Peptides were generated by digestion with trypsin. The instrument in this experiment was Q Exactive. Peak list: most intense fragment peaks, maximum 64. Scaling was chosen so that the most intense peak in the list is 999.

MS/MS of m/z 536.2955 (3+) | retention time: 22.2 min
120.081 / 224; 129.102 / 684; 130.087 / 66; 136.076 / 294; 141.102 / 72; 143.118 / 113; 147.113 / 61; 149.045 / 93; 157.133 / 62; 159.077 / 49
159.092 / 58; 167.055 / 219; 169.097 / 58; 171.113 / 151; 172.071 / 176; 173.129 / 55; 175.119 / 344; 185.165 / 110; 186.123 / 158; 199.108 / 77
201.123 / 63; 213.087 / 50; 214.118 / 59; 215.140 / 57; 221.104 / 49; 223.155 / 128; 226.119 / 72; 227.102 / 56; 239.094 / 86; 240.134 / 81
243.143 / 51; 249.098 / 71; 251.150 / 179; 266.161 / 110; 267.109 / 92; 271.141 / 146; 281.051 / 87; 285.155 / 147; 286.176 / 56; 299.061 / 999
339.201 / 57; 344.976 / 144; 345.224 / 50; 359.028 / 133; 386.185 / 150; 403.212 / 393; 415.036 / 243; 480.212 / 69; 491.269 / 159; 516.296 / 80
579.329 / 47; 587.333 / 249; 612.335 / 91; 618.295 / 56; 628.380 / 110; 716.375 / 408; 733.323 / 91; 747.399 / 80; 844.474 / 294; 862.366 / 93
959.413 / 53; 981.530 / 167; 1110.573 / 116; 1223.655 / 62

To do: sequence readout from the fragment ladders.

The uncharged mass of the precursor at m/z 536.2955 (3+) is 1605.865 Da.

Series: y; read from: C-terminus; start: water plus a proton (19.018):
y1 175.119: +156.101 = R
y3 403.212: +228.093 = a gap, perhaps D + L/I, or E + V, or M + P, or N + N
y4 516.296: +113.084 = L/I
y5 587.333: +71.037 = A
y6 716.375: +129.042 = E
y7 844.474: +128.099 = K
y8 981.530: +137.056 = H
y9 1110.573: +129.043 = E
y10 1223.655: +113.082 = L/I
Subtract the last y ion from the whole peptide (MH+): 383.22 = residues not identified by this step

b series | from N-terminus | start H+ (1.007):
b2 171.113: +170.106 = a gap, perhaps A + V, or G + L/I
b3 285.155: +114.042 = N

Between the cleavages of b 285.155 and y 1223.655, by the precursor mass: 99.07 = V

These singly charged ions give only part of the sequence: (170.106 Da)NVLEHKEAL(228.093 Da)R. Leu and Ile weigh the same, so both are written L.

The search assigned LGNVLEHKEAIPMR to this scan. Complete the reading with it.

LG accounts for the 170.106 gap (calc. 170.106).
PM accounts for the 228.093 gap (calc. 228.093).
Calculated mass 1605.866 Da; observed 1605.865 Da.

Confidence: 99%
Fragment ions: a2 (143.118); b2 (171.113); y1 (175.119); internal-GNV (271.141); b3 (285.155); y3-NH3 (386.185); y3 (403.212); y8^2 (491.269); y4 (516.296); y5 (587.333); y10^2 (612.335); y6 (716.375); y13^2 (747.399); y7 (844.474); y8 (981.530); y9 (1110.573); y10 (1223.655)